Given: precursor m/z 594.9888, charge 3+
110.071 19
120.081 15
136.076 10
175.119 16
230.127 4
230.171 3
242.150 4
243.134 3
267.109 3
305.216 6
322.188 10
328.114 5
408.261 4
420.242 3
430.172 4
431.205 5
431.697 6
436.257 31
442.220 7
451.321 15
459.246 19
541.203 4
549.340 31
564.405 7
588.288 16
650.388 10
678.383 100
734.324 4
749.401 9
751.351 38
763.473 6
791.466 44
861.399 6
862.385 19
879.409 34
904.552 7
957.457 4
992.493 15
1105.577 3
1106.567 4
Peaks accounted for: 110.07 = immonium H, 120.08 = immonium F, 136.08 = immonium Y, 175.12 = y1, 230.13 = y3 2+, 242.15 = internal LQ, 243.13 = internal LE, 267.11 = internal EH, 305.22 = intact tag, 322.19 = y2, 408.26 = a1, 430.17 = internal YEH, 431.21 = y6-H2O 2+, 431.70 = y6-NH3 2+, 436.26 = b1, 442.22 = y3-NH3, 459.25 = y3, 549.34 = b2, 588.29 = y4, 650.39 = a3, 678.38 = b3, 734.32 = y5-NH3, 751.35 = y5, 763.47 = a4, 791.47 = b4, 861.40 = y6-H2O, 862.39 = y6-NH3, 879.41 = y6, 904.55 = b5, 992.49 = y7, 1105.58 = y8
Potential peptides:
- (+304.21)-MLELLQYEHFR, 0.99
Modifications: a TMTpro tag on the N-terminus
Molecular formula: C76[13C]7H128N18[15N]2O21S
Monoisotopic mass: 1781.9459 Da
Precursor mass error: -0.8 ppm
Matched intensity: 90%
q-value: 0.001
Source protein: Mediator of RNA polymerase II transcription subunit 31 (MED31, Q9Y3C7)
Protein positions: 75-85

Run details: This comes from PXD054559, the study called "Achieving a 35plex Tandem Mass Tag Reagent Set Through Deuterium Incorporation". Source species: Homo sapiens. Proteolytic enzyme: trypsin. Spectra were acquired by HCD fragmentation.